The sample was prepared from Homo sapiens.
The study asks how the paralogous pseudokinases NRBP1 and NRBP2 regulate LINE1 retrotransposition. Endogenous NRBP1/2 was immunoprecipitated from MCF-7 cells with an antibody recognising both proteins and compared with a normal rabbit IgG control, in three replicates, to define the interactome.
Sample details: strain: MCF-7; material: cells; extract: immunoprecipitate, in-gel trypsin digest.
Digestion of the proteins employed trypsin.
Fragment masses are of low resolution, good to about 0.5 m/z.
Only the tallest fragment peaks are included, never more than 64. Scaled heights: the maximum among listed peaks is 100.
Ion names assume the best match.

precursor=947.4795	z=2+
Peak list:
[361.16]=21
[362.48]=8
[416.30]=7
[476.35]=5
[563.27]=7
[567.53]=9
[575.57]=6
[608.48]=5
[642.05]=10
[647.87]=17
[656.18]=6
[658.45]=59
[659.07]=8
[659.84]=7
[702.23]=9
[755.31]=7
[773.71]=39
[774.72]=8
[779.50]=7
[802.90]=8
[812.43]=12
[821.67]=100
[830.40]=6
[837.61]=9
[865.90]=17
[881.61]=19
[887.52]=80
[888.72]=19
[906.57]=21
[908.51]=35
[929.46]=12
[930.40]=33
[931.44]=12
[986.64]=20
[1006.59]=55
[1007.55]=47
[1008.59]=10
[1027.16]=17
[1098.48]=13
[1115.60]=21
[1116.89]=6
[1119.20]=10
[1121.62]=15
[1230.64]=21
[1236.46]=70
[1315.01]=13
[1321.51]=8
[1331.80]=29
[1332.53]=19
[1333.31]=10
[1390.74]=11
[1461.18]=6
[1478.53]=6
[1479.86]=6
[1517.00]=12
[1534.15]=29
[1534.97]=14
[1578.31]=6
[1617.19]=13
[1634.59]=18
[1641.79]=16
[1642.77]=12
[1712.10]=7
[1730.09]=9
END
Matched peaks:
- 821.67: y14++
- 887.52: y8
- 1236.46: b10
- 658.45: y6
- 773.71: y7
- 908.51: b7
- 1331.80: y12
- 1115.60: y10
- 1230.64: y11
- 361.16: y3
- 986.64: y9
- 1634.59: b14
- 1641.79: y14
- 1121.62: b9
- 1642.77: y14 13C
- 812.43: y14-H2O++
- 774.72: y7 13C
- 779.50: b6
- 755.31: y7-H2O
- 563.27: b4
- 416.30: b3
- 1478.53: y13
Potential peptides: {"[Delta:H(2)C(2)]-ILYM[Oxidation]TDEVNDPSLTIK": "90%"}
Calculated monoisotopic mass: 1892.9441 Da | Share of listed intensity explained: 52% | Protein match: Cytochrome c oxidase subunit 2 (MT-CO2, P00403) | Neutral mass: 1892.944 Da | Stretches of unproven order: I1-L2, P11-L13, I15-K16